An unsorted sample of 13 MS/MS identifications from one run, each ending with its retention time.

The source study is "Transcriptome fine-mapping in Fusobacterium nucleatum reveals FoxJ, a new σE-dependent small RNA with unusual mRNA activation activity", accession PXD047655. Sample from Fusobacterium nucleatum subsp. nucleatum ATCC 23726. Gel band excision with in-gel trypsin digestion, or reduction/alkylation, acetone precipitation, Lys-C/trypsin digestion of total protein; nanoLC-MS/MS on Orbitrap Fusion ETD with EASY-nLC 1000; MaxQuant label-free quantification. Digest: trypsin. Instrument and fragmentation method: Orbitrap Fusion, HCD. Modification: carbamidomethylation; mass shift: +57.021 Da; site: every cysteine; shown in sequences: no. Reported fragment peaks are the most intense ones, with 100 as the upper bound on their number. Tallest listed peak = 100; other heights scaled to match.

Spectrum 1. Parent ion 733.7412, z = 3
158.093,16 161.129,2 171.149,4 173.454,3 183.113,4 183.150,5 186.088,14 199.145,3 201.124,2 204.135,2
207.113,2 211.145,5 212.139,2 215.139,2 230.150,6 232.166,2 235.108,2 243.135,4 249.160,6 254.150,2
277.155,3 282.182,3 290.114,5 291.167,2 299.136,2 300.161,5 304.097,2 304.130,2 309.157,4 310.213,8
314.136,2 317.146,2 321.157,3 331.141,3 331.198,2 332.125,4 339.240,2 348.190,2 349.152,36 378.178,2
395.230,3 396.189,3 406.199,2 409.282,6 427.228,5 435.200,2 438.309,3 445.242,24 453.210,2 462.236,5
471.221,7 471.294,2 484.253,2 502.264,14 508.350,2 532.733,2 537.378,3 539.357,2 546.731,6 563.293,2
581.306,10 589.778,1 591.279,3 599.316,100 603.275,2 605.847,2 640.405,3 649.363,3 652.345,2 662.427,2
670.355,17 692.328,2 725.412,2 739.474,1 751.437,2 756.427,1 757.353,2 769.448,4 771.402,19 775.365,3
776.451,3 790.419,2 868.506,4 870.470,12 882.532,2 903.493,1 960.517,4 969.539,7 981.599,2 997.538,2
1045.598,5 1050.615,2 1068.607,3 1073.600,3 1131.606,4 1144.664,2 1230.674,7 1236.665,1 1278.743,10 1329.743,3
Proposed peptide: NAYIETTKPIVVVTAPGPGSGK
Estimated confidence: 0.99
Annotated peaks: {"a2": 158.093, "int. VV-28": 171.149, "int. VT-18": 183.113, "int. PI-28": 183.150, "b2": 186.088, "int. VV": 199.145, "int. VT": 201.124, "y2": 204.135, "int. AY-28": 207.113, "int. PI": 211.145, "int. TK-18": 212.139, "int. IE-28": 215.139, "int. TK": 230.150, "int. AY": 235.108, "int. IE": 243.135, "int. YI-28": 249.160, "int. YI": 277.155, "y3": 291.167, "int. GPGS": 299.136, "y7(2+)": 300.161, "int. PGPG": 309.157, "int. PIV": 310.213, "a3": 321.157, "b3-18": 331.141, "int. TTK": 331.198, "b3-17": 332.125, "int. KPI": 339.240, "y4": 348.190, "b3": 349.152, "int. PGPGS": 396.189, "int. YIE": 406.199, "int. PIVV": 409.282, "y5-18": 427.228, "int. KPIV": 438.309, "y5": 445.242, "int. PGPGSG": 453.210, "b4": 462.236, "y6-18": 484.253, "y6": 502.264, "int. PIVVV": 508.350, "y7-18": 581.306, "b5": 591.279, "y7": 599.316, "y8-18": 652.345, "y8": 670.355, "b6": 692.328, "b14-18(2+)": 756.427, "y9": 771.402, "b7-18": 775.365, "y10": 870.470, "y11": 969.539, "y12": 1068.607, "b10": 1131.606, "b11": 1230.674, "y14": 1278.743, "b12": 1329.743}
Elution time: 76.8 minutes

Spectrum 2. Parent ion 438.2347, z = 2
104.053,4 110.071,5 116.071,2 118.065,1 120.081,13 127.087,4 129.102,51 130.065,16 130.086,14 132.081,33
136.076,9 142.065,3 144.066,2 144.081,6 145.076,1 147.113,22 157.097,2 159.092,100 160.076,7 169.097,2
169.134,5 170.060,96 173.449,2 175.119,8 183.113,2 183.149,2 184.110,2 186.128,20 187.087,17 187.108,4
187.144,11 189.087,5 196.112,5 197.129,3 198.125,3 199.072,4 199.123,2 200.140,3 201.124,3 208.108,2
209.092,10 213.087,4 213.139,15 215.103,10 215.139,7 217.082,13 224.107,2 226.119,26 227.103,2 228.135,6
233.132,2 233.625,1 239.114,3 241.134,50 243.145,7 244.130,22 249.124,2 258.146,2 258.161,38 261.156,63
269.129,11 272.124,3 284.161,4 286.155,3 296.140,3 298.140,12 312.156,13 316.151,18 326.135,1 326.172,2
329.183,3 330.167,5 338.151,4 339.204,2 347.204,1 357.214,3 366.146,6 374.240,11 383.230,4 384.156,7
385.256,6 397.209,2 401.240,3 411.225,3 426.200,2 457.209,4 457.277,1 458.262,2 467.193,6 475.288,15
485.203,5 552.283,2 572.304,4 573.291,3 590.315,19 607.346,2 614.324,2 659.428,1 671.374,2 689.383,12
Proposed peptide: WVDTINK
Estimated confidence: 0.99
Annotated peaks: {"y1-18": 129.102, "y1-17": 130.086, "y1": 147.113, "Imm-W": 159.092, "y2-18": 243.145, "y2-17": 244.130, "a2": 258.161, "y2": 261.156, "b2": 286.155, "int. VDT-18": 298.140, "int. DTI-18": 312.156, "int. VDT": 316.151, "int. TIN": 329.183, "int. DTI": 330.167, "y3-17": 357.214, "y3": 374.240, "y4-18": 457.277, "y4-17": 458.262, "y4": 475.288, "y5-18": 572.304, "y5-17": 573.291, "y5": 590.315, "y6-18": 671.374, "y6": 689.383}
Elution time: 50.9 minutes

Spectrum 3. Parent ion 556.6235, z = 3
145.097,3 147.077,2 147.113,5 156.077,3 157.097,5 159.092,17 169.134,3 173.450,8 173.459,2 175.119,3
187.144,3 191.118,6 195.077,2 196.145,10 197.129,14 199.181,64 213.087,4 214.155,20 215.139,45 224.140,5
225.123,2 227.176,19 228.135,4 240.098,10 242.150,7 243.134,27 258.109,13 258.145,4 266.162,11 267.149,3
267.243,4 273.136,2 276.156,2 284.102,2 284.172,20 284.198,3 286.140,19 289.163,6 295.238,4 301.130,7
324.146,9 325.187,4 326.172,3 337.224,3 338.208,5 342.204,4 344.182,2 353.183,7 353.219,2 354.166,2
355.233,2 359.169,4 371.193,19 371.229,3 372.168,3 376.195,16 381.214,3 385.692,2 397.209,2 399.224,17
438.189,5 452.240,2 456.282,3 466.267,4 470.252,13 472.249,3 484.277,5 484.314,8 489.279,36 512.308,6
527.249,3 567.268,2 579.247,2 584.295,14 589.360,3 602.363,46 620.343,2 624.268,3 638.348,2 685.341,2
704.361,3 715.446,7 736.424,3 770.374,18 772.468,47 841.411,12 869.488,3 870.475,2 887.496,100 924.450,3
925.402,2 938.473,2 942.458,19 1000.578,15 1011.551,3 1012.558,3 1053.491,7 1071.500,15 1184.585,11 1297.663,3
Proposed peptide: LEQIIETAWNWHK
Estimated confidence: 0.99
Annotated peaks: {"y1": 147.113, "Imm-W": 159.092, "a2": 215.139, "b2-18": 225.123, "b2": 243.134, "y2-18": 266.162, "y2": 284.172, "int. IET-18": 326.172, "int. IET": 344.182, "b3-18": 353.183, "b3-17": 354.166, "int. QII": 355.233, "int. TAW": 359.169, "b3": 371.193, "int. AWN": 372.168, "y5(2+)": 385.692, "int. NWH": 438.189, "y3-18": 452.240, "a4": 456.282, "b4-18": 466.267, "y3": 470.252, "b4": 484.277, "y8-18(2+)": 527.249, "y4-17": 567.268, "y4": 584.295, "int. WNWH": 624.268, "y11-18(2+)": 704.361, "y5": 770.374, "y6": 841.411, "y7-18": 924.450, "y7": 942.458, "y8-18": 1053.491, "y8": 1071.500, "y9": 1184.585, "y10": 1297.663}
Likely also present: LLDGLILSGGR (2+, m/z 557.34): y1 175.119, b2 227.176, y3 289.163, b3 342.204, y4 376.195, b4 399.224, y5 489.279, b5 512.308, y6 602.363, y7 715.446, y8 772.468, y9 887.496, y10 1000.578
Elution time: 96.3 minutes

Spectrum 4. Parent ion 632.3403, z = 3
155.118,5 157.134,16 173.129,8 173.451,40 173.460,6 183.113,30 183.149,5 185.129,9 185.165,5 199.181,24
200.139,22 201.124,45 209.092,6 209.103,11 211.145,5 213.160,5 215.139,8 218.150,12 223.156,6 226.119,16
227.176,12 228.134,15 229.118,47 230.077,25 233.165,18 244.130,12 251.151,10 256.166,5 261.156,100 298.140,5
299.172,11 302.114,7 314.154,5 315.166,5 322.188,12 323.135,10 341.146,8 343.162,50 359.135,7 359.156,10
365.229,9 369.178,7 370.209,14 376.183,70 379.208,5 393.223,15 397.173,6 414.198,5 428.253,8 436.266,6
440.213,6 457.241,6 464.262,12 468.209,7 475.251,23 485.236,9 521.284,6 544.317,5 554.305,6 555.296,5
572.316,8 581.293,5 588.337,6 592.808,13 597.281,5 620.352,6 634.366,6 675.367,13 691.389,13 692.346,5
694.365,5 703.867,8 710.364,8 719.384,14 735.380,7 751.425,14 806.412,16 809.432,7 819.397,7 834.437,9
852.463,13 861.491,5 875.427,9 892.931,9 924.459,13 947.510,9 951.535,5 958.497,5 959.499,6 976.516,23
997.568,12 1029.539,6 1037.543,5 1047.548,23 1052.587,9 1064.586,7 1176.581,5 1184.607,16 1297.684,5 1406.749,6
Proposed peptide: LDNLAALHAGLMSLVDNK
Estimated confidence: 0.98
Annotated peaks: {"int. LA-28": 157.134, "int. LA": 185.129, "int. LV-28": 185.165, "int. NL-28": 200.139, "a2": 201.124, "int. HA": 209.103, "int. LV": 213.160, "int. LH-28": 223.156, "int. NL": 228.134, "b2": 229.118, "int. DN": 230.077, "y2-17": 244.130, "int. LH": 251.151, "int. LAA": 256.166, "y2": 261.156, "int. NLA": 299.172, "a3": 315.166, "int. ALH": 322.188, "b3": 343.162, "y3-17": 359.156, "int. NLAA": 370.209, "y3": 376.183, "int. LHAG": 379.208, "int. AALH": 393.223, "int. DNLA": 414.198, "y4-18": 457.241, "y4": 475.251, "b6-17": 581.293, "y5": 588.337, "y11(2+)": 592.808, "y6": 675.367, "y7": 806.412, "b10-17": 959.499, "b10": 976.516, "y10-18": 1029.539, "y10": 1047.548, "y11": 1184.607, "y12": 1297.684}
Elution time: 111.4 minutes

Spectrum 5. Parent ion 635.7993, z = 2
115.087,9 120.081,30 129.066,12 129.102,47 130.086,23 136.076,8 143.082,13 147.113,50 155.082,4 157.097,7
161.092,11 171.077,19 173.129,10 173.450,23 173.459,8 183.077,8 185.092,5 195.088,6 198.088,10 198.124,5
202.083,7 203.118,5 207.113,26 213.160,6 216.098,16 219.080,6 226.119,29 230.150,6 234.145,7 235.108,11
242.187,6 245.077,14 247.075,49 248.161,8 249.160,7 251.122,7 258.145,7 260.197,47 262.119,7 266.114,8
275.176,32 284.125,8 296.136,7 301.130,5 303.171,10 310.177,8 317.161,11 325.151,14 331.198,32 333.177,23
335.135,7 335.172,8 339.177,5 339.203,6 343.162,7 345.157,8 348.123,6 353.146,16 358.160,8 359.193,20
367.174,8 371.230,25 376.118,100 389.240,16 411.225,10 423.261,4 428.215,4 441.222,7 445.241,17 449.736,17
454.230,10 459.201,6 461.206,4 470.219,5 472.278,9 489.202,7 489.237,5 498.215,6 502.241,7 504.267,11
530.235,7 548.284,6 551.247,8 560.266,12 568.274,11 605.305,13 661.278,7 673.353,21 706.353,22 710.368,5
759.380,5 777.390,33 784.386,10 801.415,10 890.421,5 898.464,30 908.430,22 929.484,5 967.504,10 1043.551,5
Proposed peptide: GASFMATGHYTK
Estimated confidence: 0.99
Annotated peaks: {"Imm-F": 120.081, "b2": 129.066, "y1-18": 129.102, "y1-17": 130.086, "Imm-Y": 136.076, "y1": 147.113, "b3-18": 198.088, "b3": 216.098, "y2-18": 230.150, "y2": 248.161, "int. TGH": 296.136, "b4-18": 345.157, "int. ATGH": 367.174, "y3": 411.225, "int. TGHY": 459.201, "y4": 548.284, "y5": 605.305, "y6": 706.353, "y7-18": 759.380, "y7": 777.390, "y8-18": 890.421, "y8": 908.430}
Elution time: 50.0 minutes

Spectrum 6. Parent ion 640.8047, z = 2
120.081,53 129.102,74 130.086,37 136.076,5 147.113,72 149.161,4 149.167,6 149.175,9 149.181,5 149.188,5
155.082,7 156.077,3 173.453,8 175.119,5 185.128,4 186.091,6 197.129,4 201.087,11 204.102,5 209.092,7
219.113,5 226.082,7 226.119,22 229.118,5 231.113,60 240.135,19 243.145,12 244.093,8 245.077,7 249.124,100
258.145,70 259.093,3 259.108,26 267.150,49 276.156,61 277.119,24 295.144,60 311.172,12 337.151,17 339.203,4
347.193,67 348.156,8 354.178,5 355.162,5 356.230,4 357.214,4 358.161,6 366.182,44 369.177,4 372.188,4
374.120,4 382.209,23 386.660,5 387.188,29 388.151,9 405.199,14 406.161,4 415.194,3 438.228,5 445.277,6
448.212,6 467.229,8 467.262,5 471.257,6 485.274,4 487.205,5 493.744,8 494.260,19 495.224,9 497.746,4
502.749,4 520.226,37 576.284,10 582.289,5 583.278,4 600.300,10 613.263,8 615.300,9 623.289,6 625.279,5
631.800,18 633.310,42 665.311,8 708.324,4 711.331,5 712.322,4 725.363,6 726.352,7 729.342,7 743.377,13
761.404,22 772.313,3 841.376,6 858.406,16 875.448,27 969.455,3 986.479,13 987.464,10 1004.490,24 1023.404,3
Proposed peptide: EFENKLDEEK
Estimated confidence: 0.99
Annotated peaks: {"Imm-F": 120.081, "y1-18": 129.102, "y1-17": 130.086, "y1": 147.113, "int. EN-18": 226.082, "int. LD": 229.118, "int. NK": 243.145, "int. EN": 244.093, "int. DE": 245.077, "a2": 249.124, "y2-18": 258.145, "int. EE": 259.093, "b2-18": 259.108, "y2": 276.156, "b2": 277.119, "int. NKL": 356.230, "int. KLD": 357.214, "int. LDE": 358.161, "b6-18(2+)": 372.188, "int. DEE": 374.120, "y3-18": 387.188, "b3-18": 388.151, "y3": 405.199, "b3": 406.161, "y7(2+)": 438.228, "int. NKLD": 471.257, "int. ENKL": 485.274, "int. LDEE": 487.205, "y8-18(2+)": 493.744, "y8(2+)": 502.749, "y4": 520.226, "y9(2+)": 576.284, "y5-18": 615.300, "precursor-18(2+)": 631.800, "y5": 633.310, "b6-18": 743.377, "y6": 761.404, "b7-18": 858.406, "y7": 875.448, "y8-18": 986.479, "y8-17": 987.464, "y8": 1004.490}
Elution time: 41.8 minutes

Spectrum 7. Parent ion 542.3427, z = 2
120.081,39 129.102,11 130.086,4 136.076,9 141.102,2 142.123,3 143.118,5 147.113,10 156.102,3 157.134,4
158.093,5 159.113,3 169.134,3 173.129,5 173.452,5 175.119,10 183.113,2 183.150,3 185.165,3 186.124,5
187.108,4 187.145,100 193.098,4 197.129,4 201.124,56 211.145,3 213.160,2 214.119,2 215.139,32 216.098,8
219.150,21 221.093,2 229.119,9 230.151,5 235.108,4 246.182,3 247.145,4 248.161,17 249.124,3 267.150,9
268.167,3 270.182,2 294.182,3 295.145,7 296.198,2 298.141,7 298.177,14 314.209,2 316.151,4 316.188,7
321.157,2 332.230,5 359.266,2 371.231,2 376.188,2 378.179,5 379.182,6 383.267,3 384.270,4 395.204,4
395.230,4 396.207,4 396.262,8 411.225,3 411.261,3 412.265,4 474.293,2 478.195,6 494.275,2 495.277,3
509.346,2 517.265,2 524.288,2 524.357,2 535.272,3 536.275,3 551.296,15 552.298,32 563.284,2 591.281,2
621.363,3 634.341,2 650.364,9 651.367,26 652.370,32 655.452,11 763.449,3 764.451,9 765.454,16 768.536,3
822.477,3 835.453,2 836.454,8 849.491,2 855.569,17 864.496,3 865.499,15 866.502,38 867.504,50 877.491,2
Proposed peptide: DISILPLGKK
Estimated confidence: 0.98
Annotated peaks: {"y1-18": 129.102, "y1-17": 130.086, "y1": 147.113, "a2": 201.124, "b2": 229.119, "b3-18": 298.141, "b3": 316.151, "y3": 332.230, "b4-18": 411.225, "b6-18": 621.363, "y6": 655.452, "y7": 768.536, "y8": 855.569}
Elution time: 80.6 minutes

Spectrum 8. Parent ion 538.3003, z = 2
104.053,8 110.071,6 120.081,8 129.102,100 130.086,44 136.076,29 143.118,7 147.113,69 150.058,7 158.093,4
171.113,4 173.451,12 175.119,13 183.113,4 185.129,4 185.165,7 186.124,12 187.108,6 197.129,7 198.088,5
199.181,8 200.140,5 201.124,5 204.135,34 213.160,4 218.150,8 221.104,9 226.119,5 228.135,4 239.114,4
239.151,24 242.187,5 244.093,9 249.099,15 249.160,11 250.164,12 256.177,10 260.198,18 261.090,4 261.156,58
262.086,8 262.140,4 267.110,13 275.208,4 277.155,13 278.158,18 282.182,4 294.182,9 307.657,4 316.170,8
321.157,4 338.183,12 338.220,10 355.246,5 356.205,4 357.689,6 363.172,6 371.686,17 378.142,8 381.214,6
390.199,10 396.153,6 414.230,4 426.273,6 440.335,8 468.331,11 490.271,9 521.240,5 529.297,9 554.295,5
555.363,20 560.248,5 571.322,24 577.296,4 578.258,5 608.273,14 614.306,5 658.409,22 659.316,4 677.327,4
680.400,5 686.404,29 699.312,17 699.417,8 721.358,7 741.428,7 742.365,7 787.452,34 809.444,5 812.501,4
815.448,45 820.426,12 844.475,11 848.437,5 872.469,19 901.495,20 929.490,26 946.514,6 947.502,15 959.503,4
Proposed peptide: VRVISMEGGK
Estimated confidence: 0.99
Annotated peaks: {"Imm-M": 104.053, "y1-18": 129.102, "y1-17": 130.086, "y1": 147.113, "y2-18": 186.124, "y2-17": 187.108, "y2": 204.135, "b2-17": 239.151, "int. EGG": 244.093, "b2": 256.177, "y3": 261.156, "b3-17": 338.220, "b3": 355.246, "y4": 390.199, "a4": 440.335, "b4": 468.331, "y5": 521.240, "precursor-18(2+)": 529.297, "b5": 555.363, "y6": 608.273, "a6": 658.409, "b6": 686.404, "y7": 721.358, "a7": 787.452, "b7": 815.448, "y8": 820.426, "a8": 844.475, "b8": 872.469, "a9": 901.495, "b9": 929.490, "y9-17": 959.503}
Elution time: 43.4 minutes

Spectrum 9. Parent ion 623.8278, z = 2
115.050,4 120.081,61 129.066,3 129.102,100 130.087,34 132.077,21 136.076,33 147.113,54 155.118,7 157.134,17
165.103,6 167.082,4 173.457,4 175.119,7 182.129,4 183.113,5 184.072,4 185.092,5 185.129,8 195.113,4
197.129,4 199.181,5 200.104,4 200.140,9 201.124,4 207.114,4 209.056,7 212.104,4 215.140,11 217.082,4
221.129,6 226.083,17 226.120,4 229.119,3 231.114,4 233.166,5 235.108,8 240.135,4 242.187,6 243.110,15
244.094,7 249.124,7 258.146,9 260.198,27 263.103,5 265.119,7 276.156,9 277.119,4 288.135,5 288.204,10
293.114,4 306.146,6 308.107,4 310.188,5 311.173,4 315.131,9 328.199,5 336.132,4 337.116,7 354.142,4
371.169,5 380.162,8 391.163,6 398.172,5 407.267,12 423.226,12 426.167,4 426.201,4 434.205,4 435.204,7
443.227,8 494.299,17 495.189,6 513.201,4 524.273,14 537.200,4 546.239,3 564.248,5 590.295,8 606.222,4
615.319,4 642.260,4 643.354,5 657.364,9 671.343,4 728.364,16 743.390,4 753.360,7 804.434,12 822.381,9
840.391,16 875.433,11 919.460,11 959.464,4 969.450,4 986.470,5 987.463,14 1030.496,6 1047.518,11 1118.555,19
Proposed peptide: KAQDFYSFLK
Estimated confidence: 0.99
Annotated peaks: {"Imm-F": 120.081, "y1-18": 129.102, "y1-17": 130.087, "Imm-Y": 136.076, "y1": 147.113, "b2-18": 182.129, "b2-17": 183.113, "int. AQ": 200.104, "b2": 200.140, "int. SF-28": 207.114, "int. SF": 235.108, "y2-18": 242.187, "int. QD": 244.094, "y2": 260.198, "int. DF": 263.103, "b3-18": 310.188, "b3-17": 311.173, "int. AQD": 315.131, "b3": 328.199, "int. FYS-18": 380.162, "int. QDF": 391.163, "int. FYS": 398.172, "y3": 407.267, "int. DFY": 426.167, "b4-17": 426.201, "b4": 443.227, "y4": 494.299, "int. DFYS": 513.201, "b5": 590.295, "precursor-17(2+)": 615.319, "y5": 657.364, "b6": 753.360, "y6": 804.434, "b7-18": 822.381, "b7": 840.391, "y7": 919.460, "a8": 959.464, "b8-18": 969.450, "b8": 987.463, "y8-17": 1030.496, "y8": 1047.518, "y9": 1118.555}
Likely also present: NQQFGFTFEK (2+, m/z 623.30): b2 243.110, y2 276.156, b3 371.169, y3 423.226, y4 524.273, y5 671.343, y6 728.364, y7 875.433
Elution time: 84.3 minutes

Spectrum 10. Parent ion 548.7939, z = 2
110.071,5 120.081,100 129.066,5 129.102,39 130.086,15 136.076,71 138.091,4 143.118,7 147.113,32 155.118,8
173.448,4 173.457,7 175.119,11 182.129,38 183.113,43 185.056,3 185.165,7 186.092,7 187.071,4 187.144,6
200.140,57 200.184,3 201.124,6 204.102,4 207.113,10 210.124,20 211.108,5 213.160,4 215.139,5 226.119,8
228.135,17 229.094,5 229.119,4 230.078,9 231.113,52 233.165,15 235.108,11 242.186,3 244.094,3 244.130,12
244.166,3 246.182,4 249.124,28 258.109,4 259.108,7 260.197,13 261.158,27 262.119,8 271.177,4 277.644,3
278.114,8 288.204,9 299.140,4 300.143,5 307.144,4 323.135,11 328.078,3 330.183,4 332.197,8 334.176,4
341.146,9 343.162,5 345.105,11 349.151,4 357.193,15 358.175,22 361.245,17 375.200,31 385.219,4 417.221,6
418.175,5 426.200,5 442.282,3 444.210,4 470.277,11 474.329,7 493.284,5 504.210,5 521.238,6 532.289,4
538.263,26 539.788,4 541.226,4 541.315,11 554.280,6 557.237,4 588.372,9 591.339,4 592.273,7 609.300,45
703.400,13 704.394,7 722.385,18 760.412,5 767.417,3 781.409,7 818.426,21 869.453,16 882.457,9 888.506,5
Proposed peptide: QVFLAYNNK
Estimated confidence: 0.99
Annotated peaks: {"Imm-F": 120.081, "y1-18": 129.102, "y1-17": 130.086, "Imm-Y": 136.076, "y1": 147.113, "a2": 200.140, "int. AY-28": 207.113, "b2-18": 210.124, "b2-17": 211.108, "b2": 228.135, "int. NN": 229.094, "int. AY": 235.108, "y2-17": 244.130, "y2": 261.158, "int. YN": 278.114, "int. FLA": 332.197, "int. AYN": 349.151, "b3-18": 357.193, "b3-17": 358.175, "b3": 375.200, "b4-18": 470.277, "y4-17": 521.238, "y4": 538.263, "precursor-18(2+)": 539.788, "b5-18": 541.315, "y5-17": 592.273, "y5": 609.300, "b6": 722.385, "b7-18": 818.426, "y7": 869.453}
Elution time: 64.0 minutes

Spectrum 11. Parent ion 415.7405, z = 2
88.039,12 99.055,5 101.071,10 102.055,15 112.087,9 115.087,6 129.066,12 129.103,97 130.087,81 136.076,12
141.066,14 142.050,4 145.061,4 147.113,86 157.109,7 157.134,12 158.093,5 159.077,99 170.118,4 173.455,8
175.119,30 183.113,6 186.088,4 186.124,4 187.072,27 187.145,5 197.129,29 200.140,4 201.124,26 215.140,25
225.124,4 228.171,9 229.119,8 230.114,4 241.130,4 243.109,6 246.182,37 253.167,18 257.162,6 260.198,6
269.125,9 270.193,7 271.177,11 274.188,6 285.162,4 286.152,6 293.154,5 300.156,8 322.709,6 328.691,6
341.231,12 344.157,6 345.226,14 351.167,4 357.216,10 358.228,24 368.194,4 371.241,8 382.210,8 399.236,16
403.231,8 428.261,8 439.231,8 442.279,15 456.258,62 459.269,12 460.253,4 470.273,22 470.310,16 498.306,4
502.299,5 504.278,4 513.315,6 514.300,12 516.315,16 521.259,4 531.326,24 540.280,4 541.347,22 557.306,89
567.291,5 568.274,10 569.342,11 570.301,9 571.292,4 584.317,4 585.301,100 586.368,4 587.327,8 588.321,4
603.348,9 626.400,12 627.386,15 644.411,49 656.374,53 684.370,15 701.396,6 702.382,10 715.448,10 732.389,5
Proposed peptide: DALREVK
Estimated confidence: 0.99
Annotated peaks: {"a1": 88.039, "Imm-E": 102.055, "Imm-R-17": 112.087, "y1-18": 129.103, "y1-17": 130.087, "y1": 147.113, "a2": 159.077, "b2": 187.072, "int. EV-28": 201.124, "y2-18": 228.171, "int. EV": 229.119, "y2": 246.182, "y4-18(2+)": 257.162, "int. LR": 270.193, "int. RE": 286.152, "b5(2+)": 293.154, "b3": 300.156, "y5(2+)": 322.709, "int. ALR": 341.231, "y3-18": 357.216, "y6(2+)": 358.228, "int. LRE": 399.236, "a4": 428.261, "b4-17": 439.231, "b4": 456.258, "int. ALRE": 470.273, "int. LREV": 498.306, "y4-18": 513.315, "y4-17": 514.300, "y4": 531.326, "a5": 557.306, "b5-18": 567.291, "b5-17": 568.274, "b5": 585.301, "y5-18": 626.400, "y5-17": 627.386, "y5": 644.411, "a6": 656.374, "b6": 684.370, "y6": 715.448}
Elution time: 30.8 minutes

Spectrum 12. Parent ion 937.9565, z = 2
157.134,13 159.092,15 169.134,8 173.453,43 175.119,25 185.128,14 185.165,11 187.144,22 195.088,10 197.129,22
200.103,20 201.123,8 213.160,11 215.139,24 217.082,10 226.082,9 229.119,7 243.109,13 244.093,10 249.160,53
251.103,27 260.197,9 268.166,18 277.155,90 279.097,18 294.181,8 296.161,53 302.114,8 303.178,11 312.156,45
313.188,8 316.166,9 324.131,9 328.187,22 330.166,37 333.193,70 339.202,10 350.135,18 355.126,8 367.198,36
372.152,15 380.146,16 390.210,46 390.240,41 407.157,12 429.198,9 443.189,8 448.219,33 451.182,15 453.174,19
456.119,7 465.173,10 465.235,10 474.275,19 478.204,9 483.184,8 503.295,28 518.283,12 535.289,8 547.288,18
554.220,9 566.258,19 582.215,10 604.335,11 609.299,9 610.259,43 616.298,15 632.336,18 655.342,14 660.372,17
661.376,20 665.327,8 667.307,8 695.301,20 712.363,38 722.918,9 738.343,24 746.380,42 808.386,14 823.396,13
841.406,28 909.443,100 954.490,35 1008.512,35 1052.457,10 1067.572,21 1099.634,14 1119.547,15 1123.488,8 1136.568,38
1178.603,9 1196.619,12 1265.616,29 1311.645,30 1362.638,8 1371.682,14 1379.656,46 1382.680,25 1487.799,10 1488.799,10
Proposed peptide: ITDYADELLEGHEEIK
Estimated confidence: 0.99
Annotated peaks: {"a2": 187.144, "b2-18": 197.129, "b2": 215.139, "y2": 260.197, "b3-18": 312.156, "b3": 330.166, "y4": 518.283, "y5": 655.342, "y6": 712.363, "y7-18": 823.396, "y7": 841.406, "y8": 954.490, "y9": 1067.572, "y10-18": 1178.603, "y10": 1196.619, "y11": 1311.645, "y12": 1382.680}
Elution time: 89.4 minutes

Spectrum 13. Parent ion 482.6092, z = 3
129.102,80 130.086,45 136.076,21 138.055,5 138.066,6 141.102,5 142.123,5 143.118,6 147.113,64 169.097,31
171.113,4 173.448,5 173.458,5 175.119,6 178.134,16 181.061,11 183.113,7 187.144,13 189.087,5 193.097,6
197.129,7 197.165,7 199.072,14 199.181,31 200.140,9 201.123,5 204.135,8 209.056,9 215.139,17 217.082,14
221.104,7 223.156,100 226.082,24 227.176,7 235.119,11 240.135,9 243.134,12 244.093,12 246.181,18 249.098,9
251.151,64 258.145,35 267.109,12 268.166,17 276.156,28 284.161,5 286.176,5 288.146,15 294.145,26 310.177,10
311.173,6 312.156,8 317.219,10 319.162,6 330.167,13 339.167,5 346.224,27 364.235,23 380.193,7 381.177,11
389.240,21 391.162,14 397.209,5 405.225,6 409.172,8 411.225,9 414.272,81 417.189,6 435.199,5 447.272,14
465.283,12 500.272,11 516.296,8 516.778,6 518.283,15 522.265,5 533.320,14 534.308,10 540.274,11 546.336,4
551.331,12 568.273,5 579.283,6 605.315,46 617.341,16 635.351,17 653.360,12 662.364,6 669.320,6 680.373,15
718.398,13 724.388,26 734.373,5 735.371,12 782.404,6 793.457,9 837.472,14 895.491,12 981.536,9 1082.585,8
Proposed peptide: HIITSTIEHPAVK
Estimated confidence: 0.99
Annotated peaks: {"y1-18": 129.102, "y1-17": 130.086, "y1": 147.113, "a2": 223.156, "y2": 246.181, "b2": 251.151, "int. PAV": 268.166, "y3": 317.219, "b3-18": 346.224, "b3": 364.235, "int. IEH": 380.193, "int. HPAV": 405.225, "y4": 414.272, "int. EHPA": 435.199, "b4-18": 447.272, "b4": 465.283, "b9(2+)": 516.778, "b5-18": 534.308, "y5": 551.331, "b6-18": 635.351, "b6": 653.360, "y6-18": 662.364, "y6": 680.373, "y7": 793.457, "b8": 895.491, "y9": 981.536, "y10": 1082.585}
Elution time: 47.4 minutes